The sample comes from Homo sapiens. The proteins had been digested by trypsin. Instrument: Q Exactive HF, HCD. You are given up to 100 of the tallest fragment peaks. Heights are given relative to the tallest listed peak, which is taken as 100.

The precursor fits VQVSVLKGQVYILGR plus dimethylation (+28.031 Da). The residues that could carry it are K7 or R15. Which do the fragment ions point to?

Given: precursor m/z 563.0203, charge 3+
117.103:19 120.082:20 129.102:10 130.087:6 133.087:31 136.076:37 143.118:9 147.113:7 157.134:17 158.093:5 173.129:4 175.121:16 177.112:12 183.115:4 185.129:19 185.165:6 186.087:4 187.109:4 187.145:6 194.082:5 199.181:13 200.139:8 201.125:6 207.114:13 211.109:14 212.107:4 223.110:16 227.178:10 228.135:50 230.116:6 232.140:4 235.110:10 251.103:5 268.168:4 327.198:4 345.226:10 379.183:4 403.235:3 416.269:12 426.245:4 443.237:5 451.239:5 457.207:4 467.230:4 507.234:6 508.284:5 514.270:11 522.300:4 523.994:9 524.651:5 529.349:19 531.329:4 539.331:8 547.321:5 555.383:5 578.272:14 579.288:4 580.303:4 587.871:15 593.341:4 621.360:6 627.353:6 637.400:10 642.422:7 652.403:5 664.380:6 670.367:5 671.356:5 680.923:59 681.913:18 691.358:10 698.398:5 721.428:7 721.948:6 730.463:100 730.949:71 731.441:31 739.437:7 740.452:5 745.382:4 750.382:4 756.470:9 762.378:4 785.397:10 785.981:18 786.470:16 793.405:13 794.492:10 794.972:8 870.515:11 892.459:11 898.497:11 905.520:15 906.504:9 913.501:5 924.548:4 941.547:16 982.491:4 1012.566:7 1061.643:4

K7, not R15, is consistent with y1 at 175.121, y3 at 345.226 and y8 at 905.520. VQVSVLK[Dimethyl]GQVYILGR, modified at K7.

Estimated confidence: 90%
Peak annotations: imm Y 136.08, y1-NH3 158.09, y1 175.12, a2 200.14, b2-NH3 211.11, b2 228.14, y2 232.14, b3 327.20, y3 345.23, y9(2+) 531.33, y10(2+) 587.87, y5 621.36, y11(2+) 637.40, y12(2+) 680.92, y13-NH3(2+) 721.95, y13(2+) 730.46, y14-NH3(2+) 785.98, y14(2+) 794.49, y8 905.52, y9 1061.64